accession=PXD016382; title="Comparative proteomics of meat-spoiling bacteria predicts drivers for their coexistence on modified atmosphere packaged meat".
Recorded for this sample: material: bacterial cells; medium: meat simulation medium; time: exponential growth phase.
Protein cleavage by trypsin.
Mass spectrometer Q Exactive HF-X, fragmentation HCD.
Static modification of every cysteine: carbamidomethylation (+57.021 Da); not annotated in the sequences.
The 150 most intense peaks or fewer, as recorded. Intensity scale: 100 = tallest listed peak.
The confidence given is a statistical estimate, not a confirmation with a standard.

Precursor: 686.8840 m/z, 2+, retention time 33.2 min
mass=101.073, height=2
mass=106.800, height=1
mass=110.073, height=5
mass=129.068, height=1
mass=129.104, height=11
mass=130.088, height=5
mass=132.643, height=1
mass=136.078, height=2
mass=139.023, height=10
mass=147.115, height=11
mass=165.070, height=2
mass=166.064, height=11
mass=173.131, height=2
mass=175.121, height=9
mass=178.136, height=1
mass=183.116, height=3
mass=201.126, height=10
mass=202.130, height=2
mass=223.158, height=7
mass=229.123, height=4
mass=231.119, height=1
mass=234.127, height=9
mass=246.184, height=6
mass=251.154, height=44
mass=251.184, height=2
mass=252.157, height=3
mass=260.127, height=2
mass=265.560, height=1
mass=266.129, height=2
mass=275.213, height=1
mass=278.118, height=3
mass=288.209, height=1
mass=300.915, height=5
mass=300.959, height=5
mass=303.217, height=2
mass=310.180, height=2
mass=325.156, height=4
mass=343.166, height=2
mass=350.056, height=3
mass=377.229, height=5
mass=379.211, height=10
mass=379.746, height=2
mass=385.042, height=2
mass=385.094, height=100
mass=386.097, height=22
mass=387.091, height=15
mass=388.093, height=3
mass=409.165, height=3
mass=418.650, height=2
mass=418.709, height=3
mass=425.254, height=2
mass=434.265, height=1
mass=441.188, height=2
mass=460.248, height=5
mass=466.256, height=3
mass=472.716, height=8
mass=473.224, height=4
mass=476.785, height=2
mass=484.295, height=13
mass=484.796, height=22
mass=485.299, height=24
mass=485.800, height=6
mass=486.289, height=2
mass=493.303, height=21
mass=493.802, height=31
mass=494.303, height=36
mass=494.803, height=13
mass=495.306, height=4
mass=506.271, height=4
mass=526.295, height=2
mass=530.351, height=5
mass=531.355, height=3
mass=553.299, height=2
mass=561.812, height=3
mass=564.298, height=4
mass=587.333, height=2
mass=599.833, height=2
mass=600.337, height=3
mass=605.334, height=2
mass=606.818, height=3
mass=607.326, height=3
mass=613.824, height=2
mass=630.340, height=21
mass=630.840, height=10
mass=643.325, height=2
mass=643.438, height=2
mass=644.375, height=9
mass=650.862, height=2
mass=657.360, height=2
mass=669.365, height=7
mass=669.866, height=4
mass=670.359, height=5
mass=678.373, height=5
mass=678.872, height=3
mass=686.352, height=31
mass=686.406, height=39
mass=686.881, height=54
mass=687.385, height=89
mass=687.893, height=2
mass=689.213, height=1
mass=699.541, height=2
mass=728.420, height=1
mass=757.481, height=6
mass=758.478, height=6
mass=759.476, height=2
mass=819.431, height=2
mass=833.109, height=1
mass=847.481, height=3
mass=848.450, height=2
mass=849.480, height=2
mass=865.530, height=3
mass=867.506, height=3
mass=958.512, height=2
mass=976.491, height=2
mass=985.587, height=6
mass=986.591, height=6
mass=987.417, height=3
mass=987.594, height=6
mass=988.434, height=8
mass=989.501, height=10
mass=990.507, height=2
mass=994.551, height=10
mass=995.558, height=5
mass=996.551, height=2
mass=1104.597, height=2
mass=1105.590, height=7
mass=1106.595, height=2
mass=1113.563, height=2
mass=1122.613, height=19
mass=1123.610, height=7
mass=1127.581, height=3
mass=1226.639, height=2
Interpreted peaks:
mz,ion
147.12,y1
246.18,y2
377.23,y3
506.27,y4
847.48,y7
994.55,y8
1122.61,y9
561.81,y9++
630.34,y10++
251.15,b2
379.21,b3
1127.58,b9
564.30,b9++
1226.64,b10
613.82,b10++
129.10,y1-H2O
130.09,y1-NH3
587.33,y5-H2O
1104.60,y9-H2O
1105.59,y9-NH3
553.30,y9-NH3++
849.48,b7-H2O
223.16,a2
678.37,prec-NH3++
686.88,prec++
101.07,Q immonium
110.07,H immonium
252.16,b2 isotope
630.84,y10++ isotope
678.87,prec-NH3++ isotope
687.39,prec++ isotope
995.56,y8 isotope
1106.60,y9-NH3 isotope
1123.61,y9 isotope
Best hit: LHQFNKVEMVK
Confidence in the match: confident, 99%
Close rivals: none
Theoretical neutral mass: 1371.7333 Da
Precursor mass error: +14.7 ppm
Share of listed intensity explained: 36%
Backbone bonds with an ion: 8 of 10
Stretches of unproven order: N5-V7